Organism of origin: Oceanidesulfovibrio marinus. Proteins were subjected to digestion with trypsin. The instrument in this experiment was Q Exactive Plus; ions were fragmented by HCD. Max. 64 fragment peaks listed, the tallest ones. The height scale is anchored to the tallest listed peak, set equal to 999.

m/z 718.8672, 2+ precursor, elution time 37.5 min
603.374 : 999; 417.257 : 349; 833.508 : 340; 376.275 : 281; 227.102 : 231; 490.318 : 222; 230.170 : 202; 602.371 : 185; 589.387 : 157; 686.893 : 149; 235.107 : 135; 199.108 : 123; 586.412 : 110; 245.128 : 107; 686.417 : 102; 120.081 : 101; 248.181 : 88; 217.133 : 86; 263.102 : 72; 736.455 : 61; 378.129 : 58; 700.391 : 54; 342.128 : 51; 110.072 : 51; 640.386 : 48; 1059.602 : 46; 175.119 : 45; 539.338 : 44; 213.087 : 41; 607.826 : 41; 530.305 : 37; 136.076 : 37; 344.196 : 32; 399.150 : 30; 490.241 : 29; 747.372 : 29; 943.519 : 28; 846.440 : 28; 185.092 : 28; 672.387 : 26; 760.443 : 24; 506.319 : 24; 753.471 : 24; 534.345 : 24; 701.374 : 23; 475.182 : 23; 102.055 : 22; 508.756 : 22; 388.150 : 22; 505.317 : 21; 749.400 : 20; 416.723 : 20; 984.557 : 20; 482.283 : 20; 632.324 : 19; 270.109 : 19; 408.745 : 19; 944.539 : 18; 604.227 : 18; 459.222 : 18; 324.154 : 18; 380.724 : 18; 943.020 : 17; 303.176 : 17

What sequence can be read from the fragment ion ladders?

Precursor at m/z 718.8672 and 2+, hence neutral mass 1435.720 Da.

y ladder (C-terminus first), start = water + proton (19.018):
y1 376.275: +357.257 = K(+229.16)
y2 490.318: +114.043 = N
y3 589.387: +99.069 = V
y4 736.455: +147.068 = F
y5 833.508: +97.053 = P
y7 1059.602: +226.094 = a gap that may be E + P (this step gives no order)
Between the last y ion and the whole peptide (MH+): 377.13 = an unresolved gap

Series: b; read from: N-terminus; start: a proton (1.007):
b2 263.102: +262.095 = a gap that may be D + F, or M + M (this step gives no order)
b3 378.129: +115.027 = D
b4 475.182: +97.053 = P
b5 604.227: +129.045 = E

Result: {262.095}DPEPFVNK(tmt), incomplete where a mass is shown.

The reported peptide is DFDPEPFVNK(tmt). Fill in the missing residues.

Gap 262.095 -> DF (262.095)
The whole peptide comes to 1435.719 Da, against 1435.720 measured.

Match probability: 0.99
Peaks accounted for:
376.275: y1
490.318: y2
589.387: y3
736.455: y4
833.508: y5
417.257: y5 2+
1059.602: y7
530.305: y7 2+
263.102: b2
378.129: b3
475.182: b4
604.227: b5
408.745: y5-NH3 2+
944.539: y6-H2O
235.107: a2
324.154: int(PEP)
342.128: int(DPE)
344.196: int(PFV)
102.055: imm. E
120.081: imm. F
230.170: intact tag